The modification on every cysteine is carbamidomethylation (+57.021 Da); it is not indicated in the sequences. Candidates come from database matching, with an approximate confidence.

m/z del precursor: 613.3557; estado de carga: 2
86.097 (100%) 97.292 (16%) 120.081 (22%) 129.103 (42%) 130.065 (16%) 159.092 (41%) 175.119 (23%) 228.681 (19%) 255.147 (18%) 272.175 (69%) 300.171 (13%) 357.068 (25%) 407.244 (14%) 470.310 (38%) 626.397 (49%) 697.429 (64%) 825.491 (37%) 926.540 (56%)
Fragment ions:
175.119	y1 +R
470.310	y4 +PVV
626.397	y6 +GV
697.429	y7 +A
825.491	y8 +Q
926.540	y9 +T
300.171	b2 +WL
272.175	a2
86.097	L/I immonium
159.092	W immonium
ID: WLTQAGVPVVR 99%
Chemical formula: C57H92N16O14; Mass error: -0.9 ppm; Bonds covered: 6 of 10; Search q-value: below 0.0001; Order taken from the database: W1-L2, G6-V7, P8-V10

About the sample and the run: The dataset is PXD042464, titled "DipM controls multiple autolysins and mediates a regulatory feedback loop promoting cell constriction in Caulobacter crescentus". Organism of origin: Caulobacter vibrioides. Proteins were subjected to digestion with trypsin. Fragment spectra were generated by HCD and measured on Q Exactive Plus.